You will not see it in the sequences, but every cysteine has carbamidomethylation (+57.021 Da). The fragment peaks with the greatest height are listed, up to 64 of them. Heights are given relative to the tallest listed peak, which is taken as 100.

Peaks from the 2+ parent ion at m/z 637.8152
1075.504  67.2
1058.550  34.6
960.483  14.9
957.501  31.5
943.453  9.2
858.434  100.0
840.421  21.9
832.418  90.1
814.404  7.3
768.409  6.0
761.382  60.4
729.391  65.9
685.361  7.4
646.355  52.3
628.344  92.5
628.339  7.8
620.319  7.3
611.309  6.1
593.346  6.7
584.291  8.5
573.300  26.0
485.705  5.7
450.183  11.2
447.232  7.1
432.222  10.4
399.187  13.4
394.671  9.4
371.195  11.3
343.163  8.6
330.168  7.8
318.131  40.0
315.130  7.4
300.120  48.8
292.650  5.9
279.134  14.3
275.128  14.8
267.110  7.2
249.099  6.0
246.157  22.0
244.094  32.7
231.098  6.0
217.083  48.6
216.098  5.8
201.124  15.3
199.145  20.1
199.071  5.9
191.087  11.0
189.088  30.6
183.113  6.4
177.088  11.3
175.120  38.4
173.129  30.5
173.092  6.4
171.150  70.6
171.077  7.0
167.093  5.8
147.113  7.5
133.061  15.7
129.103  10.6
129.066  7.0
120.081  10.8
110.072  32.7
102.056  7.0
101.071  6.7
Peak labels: {"y1 +R": 175.120, "y2 +A": 246.157, "y4 +GE": 432.222, "y6 +PV": 628.339, "y7 +T": 729.391, "y8 +E": 858.434, "y9 +V": 957.501, "y10 +T": 1058.550, "b2 +SE": 217.083, "b3 +T": 318.131, "y8-H2O": 840.421, "b2-H2O": 199.071, "b3-H2O": 300.120, "b4-H2O": 399.187, "a2": 189.088, "internal ETV": 330.168, "E immonium": 102.056}
Likeliest peptide: SETVETPVGEAR
Match confidence: near certain, 99%
Modified residues: none; Chemical formula: C52H87N15O22; Intensity explained: 38%; Cleavages seen: 8 of 11; From protein: Alpha/beta hydrolase family protein (SRIMR7_13405, A0ABY3Z0S3)

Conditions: This one is from Streptomyces rimosus subsp. rimosus. Experimental condition: material: cells. Proteins were cut into peptides with trypsin. Spectra were acquired on Q Exactive HF. Fragment peaks have been charge-reduced to 1+ wherever their charge could be determined.